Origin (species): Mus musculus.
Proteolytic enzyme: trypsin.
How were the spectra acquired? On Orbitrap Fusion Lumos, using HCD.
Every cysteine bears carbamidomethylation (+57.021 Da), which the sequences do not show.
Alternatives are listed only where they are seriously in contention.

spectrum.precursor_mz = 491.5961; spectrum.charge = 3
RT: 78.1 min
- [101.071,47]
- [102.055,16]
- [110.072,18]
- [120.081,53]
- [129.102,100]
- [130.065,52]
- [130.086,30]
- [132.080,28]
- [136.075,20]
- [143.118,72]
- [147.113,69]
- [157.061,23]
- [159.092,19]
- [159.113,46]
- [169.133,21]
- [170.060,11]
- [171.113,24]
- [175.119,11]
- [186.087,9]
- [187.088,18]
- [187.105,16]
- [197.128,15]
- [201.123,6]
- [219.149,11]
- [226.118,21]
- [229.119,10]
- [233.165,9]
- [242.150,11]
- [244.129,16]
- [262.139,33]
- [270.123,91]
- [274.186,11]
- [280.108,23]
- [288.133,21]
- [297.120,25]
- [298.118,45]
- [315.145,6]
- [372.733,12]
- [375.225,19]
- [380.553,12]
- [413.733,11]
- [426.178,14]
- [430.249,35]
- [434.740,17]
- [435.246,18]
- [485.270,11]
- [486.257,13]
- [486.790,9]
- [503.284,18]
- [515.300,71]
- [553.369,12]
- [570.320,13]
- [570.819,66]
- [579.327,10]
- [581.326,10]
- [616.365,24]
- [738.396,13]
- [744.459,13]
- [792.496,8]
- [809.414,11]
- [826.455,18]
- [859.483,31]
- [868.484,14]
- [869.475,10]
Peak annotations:
147.113  y1+ +K
262.139  y2+ +D
375.225  y3+ +L
503.284  y4+ +Q
616.365  y5+ +L
744.459  y6+ +K
372.733  y6++
859.483  y7+ +D
430.249  y7++
486.790  y8++ +I
515.300  y9++ +G
579.327  y10++ +Q
129.102  y1-H2O+
130.086  y1-NH3+
244.129  y2-H2O+
485.270  y4-H2O+
486.257  y4-NH3+
570.320  y10-H2O++
570.819  y10-NH3++
298.118  b2-H2O+
426.178  b3-H2O+
102.055  a1+
288.133  a2+
101.071  imm Q
159.092  imm W
Match: EWQGIDKLQLDK (confident)
Mods: none; Mass error: -0.4 ppm; Matched intensity: 48%; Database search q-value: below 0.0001; From protein: Ribosomal RNA processing protein 1 homolog B (Rrp1b, Q91YK2); Residues: 105-116; Species: Mus musculus